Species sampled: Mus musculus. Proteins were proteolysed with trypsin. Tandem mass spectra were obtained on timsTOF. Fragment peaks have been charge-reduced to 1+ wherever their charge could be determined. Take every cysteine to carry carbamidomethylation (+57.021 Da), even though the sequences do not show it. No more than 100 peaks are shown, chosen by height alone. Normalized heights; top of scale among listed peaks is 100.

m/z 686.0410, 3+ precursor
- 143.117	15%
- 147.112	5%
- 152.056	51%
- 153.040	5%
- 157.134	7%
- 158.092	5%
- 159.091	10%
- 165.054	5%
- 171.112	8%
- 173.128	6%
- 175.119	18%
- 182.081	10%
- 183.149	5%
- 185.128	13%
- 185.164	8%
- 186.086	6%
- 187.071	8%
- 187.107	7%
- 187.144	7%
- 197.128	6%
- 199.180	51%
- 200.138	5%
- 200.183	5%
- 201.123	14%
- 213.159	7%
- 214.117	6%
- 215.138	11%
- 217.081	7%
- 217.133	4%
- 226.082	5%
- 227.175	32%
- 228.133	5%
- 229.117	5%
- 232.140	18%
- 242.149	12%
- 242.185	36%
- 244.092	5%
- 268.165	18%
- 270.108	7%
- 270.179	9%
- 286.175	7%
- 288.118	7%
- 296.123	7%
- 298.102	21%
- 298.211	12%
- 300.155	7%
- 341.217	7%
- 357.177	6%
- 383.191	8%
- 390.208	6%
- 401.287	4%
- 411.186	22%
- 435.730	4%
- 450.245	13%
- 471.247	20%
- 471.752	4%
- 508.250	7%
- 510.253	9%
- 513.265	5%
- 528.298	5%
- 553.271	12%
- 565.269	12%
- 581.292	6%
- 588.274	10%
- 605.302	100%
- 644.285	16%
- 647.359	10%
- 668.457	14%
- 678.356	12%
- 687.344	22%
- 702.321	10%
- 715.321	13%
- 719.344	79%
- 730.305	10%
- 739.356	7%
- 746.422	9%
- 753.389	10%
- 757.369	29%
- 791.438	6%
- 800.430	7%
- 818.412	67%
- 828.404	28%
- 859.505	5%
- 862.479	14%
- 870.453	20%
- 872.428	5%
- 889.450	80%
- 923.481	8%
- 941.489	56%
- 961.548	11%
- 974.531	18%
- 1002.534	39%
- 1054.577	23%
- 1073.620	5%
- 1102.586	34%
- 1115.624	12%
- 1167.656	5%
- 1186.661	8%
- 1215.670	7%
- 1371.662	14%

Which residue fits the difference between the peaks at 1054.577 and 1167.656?
Gap 113.079: leucine or isoleucine (L/I), residue mass 113.084.

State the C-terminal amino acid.
Arginine (R).

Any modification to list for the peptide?
Negative.

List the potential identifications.
1. LLAGDSEALALLAVNPFEGR: firm

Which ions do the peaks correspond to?
143.12 = int. AV-CO, 157.13 = int. LA-CO, 158.09 = y1-NH3, 171.11 = int. AV, 175.12 = y1, 185.13 = int. LA, 187.07 = int. EG, 199.18 = a2, 200.18 = a2 13C, 214.12 = int. VN, 217.08 = int. SE, 227.18 = b2, 232.14 = y2, 242.15 = int. LAG, 244.09 = int. AGD, 270.11 = int. SEA-H2O, 288.12 = int. SEA, 298.21 = b3, 357.18 = int. LAGD, 508.25 = y4, 588.27 = y5-NH3, 605.30 = y5, 702.32 = y6-NH3, 719.34 = y6, 739.36 = b8-H2O, 757.37 = b8, 818.41 = y7, 870.45 = b9, 872.43 = y8-NH3, 889.45 = y8, 923.48 = b10-H2O, 941.49 = b10, 1002.53 = y9, 1054.58 = b11, 1115.62 = y10, 1167.66 = b12, 1186.66 = y11

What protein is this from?
Lipase maturation factor 1 (Lmf1, Q3U3R4), residues 489 to 508.

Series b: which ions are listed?
b2, b3, b8, b9, b10, b11 and b12.